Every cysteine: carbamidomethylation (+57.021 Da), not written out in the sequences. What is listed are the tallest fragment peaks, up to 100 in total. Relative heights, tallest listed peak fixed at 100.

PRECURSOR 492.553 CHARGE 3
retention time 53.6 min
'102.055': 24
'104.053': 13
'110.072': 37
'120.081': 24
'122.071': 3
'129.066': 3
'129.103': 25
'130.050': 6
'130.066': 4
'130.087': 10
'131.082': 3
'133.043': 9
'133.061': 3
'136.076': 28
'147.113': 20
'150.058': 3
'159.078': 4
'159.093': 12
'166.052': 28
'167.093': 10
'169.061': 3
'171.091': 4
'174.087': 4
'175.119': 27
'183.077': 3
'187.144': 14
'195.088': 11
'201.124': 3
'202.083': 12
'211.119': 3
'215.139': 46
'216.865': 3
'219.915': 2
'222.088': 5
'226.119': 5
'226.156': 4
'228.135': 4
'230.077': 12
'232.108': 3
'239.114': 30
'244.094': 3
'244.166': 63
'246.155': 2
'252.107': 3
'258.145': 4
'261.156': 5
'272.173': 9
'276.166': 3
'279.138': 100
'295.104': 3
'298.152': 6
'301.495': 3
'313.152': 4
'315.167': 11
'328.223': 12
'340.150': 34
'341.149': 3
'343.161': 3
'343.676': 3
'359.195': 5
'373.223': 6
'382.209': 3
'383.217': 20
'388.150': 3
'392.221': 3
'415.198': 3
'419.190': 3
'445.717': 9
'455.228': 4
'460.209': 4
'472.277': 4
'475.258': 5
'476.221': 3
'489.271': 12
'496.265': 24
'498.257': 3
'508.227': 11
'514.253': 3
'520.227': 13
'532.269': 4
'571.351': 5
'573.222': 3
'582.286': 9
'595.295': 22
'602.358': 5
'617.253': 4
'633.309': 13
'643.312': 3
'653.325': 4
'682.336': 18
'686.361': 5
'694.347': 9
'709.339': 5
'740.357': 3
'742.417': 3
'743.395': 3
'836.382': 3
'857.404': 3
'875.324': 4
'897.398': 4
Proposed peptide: NSADANCGDVIDPK
Estimated probability: 90%
Chemical formula: C58H94N18O25S
Share of listed intensity explained: 17%
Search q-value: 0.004
Precursor neutral mass: 1474.637 Da
Peak labels: y1-18 (129.103), y1-17 (130.087), imm(C(cam)) (133.043), y1 (147.113), y3-18(2+) (171.091), a2 (174.087), b2 (202.083), y2-18 (226.156), y2 (244.166), y3 (359.195), b4 (388.150), y4 (472.277), y5 (571.351), b6 (573.222), y7 (743.395)

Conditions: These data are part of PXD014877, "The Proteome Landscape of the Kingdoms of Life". Recorded for this sample: organism: Gallus gallus; fraction: high-pH fraction 7. Protein digestion was performed with trypsin. Instrument and fragmentation method: Q Exactive, HCD.